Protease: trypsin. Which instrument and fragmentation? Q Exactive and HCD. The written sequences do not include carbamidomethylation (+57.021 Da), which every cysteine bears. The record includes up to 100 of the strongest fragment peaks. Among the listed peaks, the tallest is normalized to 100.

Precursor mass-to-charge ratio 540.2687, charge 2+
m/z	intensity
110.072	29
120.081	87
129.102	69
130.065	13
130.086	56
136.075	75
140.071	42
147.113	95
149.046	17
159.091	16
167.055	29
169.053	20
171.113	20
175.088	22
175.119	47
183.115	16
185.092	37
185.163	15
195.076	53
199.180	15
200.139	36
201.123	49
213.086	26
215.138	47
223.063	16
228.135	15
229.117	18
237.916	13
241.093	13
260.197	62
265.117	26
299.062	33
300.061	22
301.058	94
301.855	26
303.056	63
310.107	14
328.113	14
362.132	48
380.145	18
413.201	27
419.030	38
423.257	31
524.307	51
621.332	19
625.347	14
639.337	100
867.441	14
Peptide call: [-17.0265]-QTDIDTYLK (weak); or [-17.0265]-QTDLDTYLK (weak)
Mass alone cannot separate the I and L versions.
Matched peaks, taking the likeliest candidate:
147.113 y1
260.197 y2
423.257 y3
524.307 y4
639.337 y5
867.441 y7
213.086 b2
328.113 b3
129.102 y1-H2O
130.086 y1-NH3
195.076 b2-H2O
310.107 b3-H2O
185.092 a2
362.132 internal DTY-H2O
380.145 internal DTY
136.075 Imm-Y